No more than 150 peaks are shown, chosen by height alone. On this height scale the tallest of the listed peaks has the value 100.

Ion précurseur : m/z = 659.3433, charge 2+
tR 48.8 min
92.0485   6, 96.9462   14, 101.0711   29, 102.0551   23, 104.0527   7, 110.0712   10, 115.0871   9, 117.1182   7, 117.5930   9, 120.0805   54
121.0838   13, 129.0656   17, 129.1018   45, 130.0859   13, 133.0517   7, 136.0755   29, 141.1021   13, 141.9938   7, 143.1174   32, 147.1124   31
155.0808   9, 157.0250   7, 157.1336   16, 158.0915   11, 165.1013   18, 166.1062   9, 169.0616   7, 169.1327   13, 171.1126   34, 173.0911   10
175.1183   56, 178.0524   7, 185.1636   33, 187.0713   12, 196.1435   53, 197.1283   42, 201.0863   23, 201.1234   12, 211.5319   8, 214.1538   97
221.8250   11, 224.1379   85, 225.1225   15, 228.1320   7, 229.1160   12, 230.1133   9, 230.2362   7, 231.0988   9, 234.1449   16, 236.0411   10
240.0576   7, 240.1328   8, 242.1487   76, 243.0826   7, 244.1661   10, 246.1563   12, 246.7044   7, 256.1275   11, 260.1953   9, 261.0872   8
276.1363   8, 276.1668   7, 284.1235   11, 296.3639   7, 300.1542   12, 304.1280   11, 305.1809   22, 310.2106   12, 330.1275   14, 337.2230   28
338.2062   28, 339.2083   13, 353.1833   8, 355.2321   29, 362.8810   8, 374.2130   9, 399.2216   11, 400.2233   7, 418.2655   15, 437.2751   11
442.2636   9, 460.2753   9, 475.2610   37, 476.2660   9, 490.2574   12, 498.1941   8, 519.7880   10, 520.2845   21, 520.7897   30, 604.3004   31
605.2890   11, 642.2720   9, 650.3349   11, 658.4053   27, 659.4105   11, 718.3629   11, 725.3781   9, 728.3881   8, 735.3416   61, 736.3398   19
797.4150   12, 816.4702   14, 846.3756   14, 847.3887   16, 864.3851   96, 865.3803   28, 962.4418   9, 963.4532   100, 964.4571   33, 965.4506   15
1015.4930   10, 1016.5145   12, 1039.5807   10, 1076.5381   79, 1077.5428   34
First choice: QLIVEMETQAR [secure, 99%]
PTMs: none
Calculated monoisotopic mass: 1316.6758 Da
Precursor mass error: -2.9 ppm
Backbone bonds with an ion: 9 of 10
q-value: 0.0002
Protein: Ribonuclease Y (rny, A0A0K2GHX4)
Protein positions: 171-181
Observed mass: 1316.672 Da
Order not shown by the fragments: Q1-L2
Ion assignments: 175.1183: y1, 246.1563: y2, 374.2130: y3, 475.2610: y4, 604.3004: y5, 735.3416: y6, 864.3851: y7, 963.4532: y8, 1076.5381: y9, 242.1487: b2, 355.2321: b3, 158.0915: y1-NH3, 846.3756: y7-H2O, 224.1379: b2-H2O, 225.1225: b2-NH3, 337.2230: b3-H2O, 338.2062: b3-NH3, 437.2751: b4-NH3, 101.0711: a1, 214.1538: a2, 650.3349: prec-H2O++, 201.1234: int(VE-CO), 229.1160: int(VE), 230.1133: int(TQ), 231.0988: int(ET), 261.0872: int(EM), 102.0551: E immonium, 104.0527: M immonium, 339.2083: b3-NH3 M+1, 476.2660: y4 M+1, 736.3398: y6 M+1, 964.4571: y8 M+1, 1077.5428: y9 M+1

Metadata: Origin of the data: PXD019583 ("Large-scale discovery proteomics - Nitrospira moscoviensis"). Sample: Nitrospira moscoviensis. The sample: run type: fraction series; strain: M-1; genome: NZ_CP011801.1; material: cells; medium: NOB mineral salts medium with nitrite; setting: membrane bioreactor, steady state; extract: soluble protein fraction, high pH reversed-phase fractionated; fraction: high pH fraction 3. Cleaved with trypsin. MS/MS acquired on Q Exactive.